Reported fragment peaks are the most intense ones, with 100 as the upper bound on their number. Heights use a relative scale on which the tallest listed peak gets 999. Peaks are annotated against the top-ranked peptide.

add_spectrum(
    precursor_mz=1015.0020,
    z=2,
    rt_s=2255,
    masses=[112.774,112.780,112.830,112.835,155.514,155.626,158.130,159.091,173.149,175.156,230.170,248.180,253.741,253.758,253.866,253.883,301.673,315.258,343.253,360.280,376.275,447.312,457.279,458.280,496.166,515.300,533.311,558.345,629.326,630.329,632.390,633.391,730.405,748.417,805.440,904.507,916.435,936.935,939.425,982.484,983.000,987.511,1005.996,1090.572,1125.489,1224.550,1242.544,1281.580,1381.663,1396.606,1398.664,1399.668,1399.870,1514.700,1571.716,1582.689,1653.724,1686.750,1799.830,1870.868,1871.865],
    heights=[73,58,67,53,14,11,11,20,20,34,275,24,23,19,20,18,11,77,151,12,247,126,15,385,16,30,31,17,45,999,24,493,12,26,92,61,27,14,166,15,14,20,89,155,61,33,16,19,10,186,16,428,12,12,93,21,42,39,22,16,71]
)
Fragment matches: {"376.275": "y1 +K[+229.1629]", "447.312": "y2 +A", "633.391": "y3 +W", "748.417": "y4 +D", "805.440": "y5 +G", "904.507": "y6 +V", "1090.572": "y8 +GE", "1399.668": "y11 +PD[-18.0106]D", "1514.700": "y12 +D", "1571.716": "y13 +G", "1686.750": "y14 +D", "343.253": "b1 +[+229.1629]-I", "458.280": "b2 +D", "515.300": "b3 +G", "630.329": "b4 +D", "939.425": "b7 +PD[-18.0106]D", "1125.489": "b9 +GE", "1224.550": "b10 +V", "1281.580": "b11 +G", "1396.606": "b12 +D", "1582.689": "b13 +W", "1653.724": "b14 +A", "730.405": "y4-18", "1381.663": "y11-18", "315.258": "a1", "1005.996": "precursor-18^2+", "496.166": "internal-PD[-18.0106]DGE", "159.091": "imm(W)", "230.170": "intact tag"}
Rank 1: [+229.1629]-IDGDPD[-18.0106]DGEVGDWAK[+229.1629] - possible; [+229.1629]-IDGDPDD[-18.0106]GEVGDWAK[+229.1629] - possible
Too few site-determining ions to place the modification firmly.
Protein's organism: Oceanidesulfovibrio marinus

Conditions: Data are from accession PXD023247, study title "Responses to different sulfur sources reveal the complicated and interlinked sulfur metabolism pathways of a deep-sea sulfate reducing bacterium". Source organism: Oceanidesulfovibrio marinus. Conditions of this sample: run type: fraction series; strain: CS1; material: cells. Enzymatic digestion was performed using trypsin. The peptide ions were fragmented by HCD; the mass spectrometer was Q Exactive Plus.